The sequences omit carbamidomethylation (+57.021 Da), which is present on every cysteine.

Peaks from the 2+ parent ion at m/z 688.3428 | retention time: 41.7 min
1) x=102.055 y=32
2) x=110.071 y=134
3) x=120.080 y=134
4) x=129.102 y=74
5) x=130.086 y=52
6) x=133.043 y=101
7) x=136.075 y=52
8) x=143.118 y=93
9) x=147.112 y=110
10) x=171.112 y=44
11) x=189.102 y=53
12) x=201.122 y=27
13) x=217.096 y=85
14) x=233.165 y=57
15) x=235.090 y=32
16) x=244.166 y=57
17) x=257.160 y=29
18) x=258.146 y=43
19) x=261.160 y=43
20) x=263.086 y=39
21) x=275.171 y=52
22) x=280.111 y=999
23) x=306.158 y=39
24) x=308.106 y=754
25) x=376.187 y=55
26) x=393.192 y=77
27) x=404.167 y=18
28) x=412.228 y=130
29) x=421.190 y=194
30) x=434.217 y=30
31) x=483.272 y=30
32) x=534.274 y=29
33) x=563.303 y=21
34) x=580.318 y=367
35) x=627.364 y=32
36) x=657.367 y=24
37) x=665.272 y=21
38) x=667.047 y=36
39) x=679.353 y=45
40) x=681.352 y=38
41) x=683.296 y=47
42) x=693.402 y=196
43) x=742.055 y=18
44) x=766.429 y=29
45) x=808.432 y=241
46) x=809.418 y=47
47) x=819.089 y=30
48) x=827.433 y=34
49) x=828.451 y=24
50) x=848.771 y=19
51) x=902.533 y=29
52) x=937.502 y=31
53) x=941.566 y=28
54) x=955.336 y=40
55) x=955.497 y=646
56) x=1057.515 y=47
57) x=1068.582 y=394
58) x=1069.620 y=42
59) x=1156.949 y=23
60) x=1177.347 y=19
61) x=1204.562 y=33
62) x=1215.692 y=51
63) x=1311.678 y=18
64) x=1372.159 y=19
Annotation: 147.112 = y1, 275.171 = y2, 412.228 = y3, 483.272 = y4, 580.318 = y5, 693.402 = y6, 808.432 = y7, 955.497 = y8, 1068.582 = y9, 308.106 = b2, 421.190 = b3, 129.102 = y1-H2O, 130.086 = y1-NH3, 257.160 = y2-H2O, 258.146 = y2-NH3, 665.272 = b5-H2O, 133.043 = a1, 280.111 = a2, 393.192 = a3, 233.165 = int FI-CO, 261.160 = int FI, 306.158 = int PAH, 376.187 = int IFD, 434.217 = int PAHQ, 110.071 = immonium H, 120.080 = immonium F
Rank 1: CFIFDLPAHQK
How sure: firm, 99%
Modified residues: only the fixed ones | Formula: C64H94N16O16S | Monoisotopic mass: 1374.6754 Da | Precursor mass error: -3.2 ppm | Share of listed intensity explained: 78% | Backbone bonds with an ion: 9 of 10 | Organism: Homo sapiens | Precursor neutral mass: 1374.671 Da | Stretches of unproven order: C1-F2

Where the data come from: This one is from Homo sapiens. Digestion was done with trypsin. For these spectra the fragmentation method was HCD.